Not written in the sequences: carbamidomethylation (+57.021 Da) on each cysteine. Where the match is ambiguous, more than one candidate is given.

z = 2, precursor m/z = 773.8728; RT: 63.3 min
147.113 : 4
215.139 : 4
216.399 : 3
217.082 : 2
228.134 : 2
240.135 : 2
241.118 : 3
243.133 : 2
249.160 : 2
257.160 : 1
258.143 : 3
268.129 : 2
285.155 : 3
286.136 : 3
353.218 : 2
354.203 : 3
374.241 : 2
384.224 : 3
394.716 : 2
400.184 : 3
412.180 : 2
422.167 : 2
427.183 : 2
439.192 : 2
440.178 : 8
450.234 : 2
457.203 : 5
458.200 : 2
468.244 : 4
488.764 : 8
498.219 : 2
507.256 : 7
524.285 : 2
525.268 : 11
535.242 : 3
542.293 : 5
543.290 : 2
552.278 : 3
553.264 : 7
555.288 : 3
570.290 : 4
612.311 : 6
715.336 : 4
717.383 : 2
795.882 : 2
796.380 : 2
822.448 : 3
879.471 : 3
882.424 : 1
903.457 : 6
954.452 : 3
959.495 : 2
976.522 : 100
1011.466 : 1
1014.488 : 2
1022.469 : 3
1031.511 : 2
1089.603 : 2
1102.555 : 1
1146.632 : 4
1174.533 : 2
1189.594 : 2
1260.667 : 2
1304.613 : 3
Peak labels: 147.113 [y(1)], 215.139 [a(2)], 243.133 [b(2)], 257.160 [y(2)-H2O], 258.143 [y(2)-NH3], 374.241 [y(3)], 427.183 [b(4)-H2O], 498.219 [b(5)-H2O], 507.256 [y(8)-H2O^2], 717.383 [y(6)], 903.457 [y(7)], 1014.488 [y(8)-NH3], 1031.511 [y(8)], 1102.555 [y(9)], 1304.613 [y(11)]
Peptide: ELSDAQWEDVVQK
Est. probability: 0.45
Lower-ranked matches: EISDAQWEDVVQK - 0.45
Leucine and isoleucine cannot be told apart here.
Measured neutral mass: 1545.731 Da

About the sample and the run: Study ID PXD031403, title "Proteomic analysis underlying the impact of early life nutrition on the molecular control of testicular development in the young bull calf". Taxon: Bos taurus. The sample: material: testes parenchyma. Digestion of the proteins employed trypsin. Note that the data were acquired on Q Exactive with HCD fragmentation.